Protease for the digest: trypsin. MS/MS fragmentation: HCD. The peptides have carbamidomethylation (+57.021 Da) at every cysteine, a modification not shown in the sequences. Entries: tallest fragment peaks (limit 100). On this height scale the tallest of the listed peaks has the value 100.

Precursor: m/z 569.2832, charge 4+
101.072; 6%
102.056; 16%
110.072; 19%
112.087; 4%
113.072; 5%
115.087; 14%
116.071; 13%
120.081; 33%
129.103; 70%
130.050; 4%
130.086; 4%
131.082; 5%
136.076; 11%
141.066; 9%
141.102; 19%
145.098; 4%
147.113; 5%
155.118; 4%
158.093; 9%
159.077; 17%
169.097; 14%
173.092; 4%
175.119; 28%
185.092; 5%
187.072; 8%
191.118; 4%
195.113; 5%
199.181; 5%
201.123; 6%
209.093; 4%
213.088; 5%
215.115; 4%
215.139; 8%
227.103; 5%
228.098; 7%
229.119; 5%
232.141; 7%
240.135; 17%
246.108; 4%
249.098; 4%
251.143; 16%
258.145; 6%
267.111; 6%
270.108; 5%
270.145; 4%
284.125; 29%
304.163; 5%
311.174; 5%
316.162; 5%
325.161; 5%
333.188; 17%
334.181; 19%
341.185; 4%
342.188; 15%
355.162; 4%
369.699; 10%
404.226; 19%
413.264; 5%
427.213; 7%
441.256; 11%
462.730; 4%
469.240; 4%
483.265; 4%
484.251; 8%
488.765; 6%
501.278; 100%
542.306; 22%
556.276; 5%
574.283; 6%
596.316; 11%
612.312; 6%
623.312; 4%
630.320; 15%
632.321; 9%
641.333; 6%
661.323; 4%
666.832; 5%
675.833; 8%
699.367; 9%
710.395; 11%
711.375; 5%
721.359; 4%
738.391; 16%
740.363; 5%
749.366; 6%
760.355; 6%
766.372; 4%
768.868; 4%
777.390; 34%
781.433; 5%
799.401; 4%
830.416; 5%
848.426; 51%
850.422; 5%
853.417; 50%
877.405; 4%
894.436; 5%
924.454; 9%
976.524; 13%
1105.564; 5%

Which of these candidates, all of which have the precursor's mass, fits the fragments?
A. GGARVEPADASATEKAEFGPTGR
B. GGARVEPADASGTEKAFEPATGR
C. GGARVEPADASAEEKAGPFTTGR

Answer: B
Matched b and y ion counts: 16 for A, 25 for B and 15 for C.

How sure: 99%
Peak assignments: {"102.056": "imm(E)", "112.087": "imm(R-17)", "120.081": "imm(F)", "131.082": "internal-AS-28", "141.066": "internal-AS-18", "141.102": "internal-PA-28", "145.098": "internal-AT-28", "158.093": "a3", "159.077": "internal-AS", "169.097": "internal-PA", "173.092": "internal-AT", "175.119": "y1", "187.072": "internal-AD", "201.123": "internal-VE-28", "209.093": "internal-EP-18", "215.115": "y2-17", "227.103": "internal-EP", "228.098": "internal-SGT-18", "229.119": "internal-VE", "232.141": "y2", "240.135": "internal-EK-18", "246.108": "internal-SGT", "251.143": "y5^2+", "258.145": "internal-EK", "270.145": "internal-PAT", "284.125": "internal-PAD", "316.162": "y3-17", "325.161": "b4-17", "333.188": "y3", "334.181": "b7^2+", "342.188": "b4", "355.162": "internal-PADA", "369.699": "b8^2+", "404.226": "y4", "413.264": "a5", "427.213": "b9^2+", "441.256": "b5", "462.730": "b10^2+", "483.265": "y5-18", "484.251": "y5-17", "488.765": "y9^2+", "501.278": "y5", "612.312": "y6-18", "623.312": "y12-18^2+", "630.320": "y6", "632.321": "y12^2+", "666.832": "y13-18^2+", "675.833": "y13^2+", "710.395": "a8", "721.359": "b8-17", "738.391": "b8", "740.363": "b16-18^2+", "749.366": "b16^2+", "768.868": "y15^2+", "777.390": "y7", "830.416": "y8-18", "848.426": "y8", "853.417": "b9", "924.454": "b10", "976.524": "y9", "1105.564": "y10"}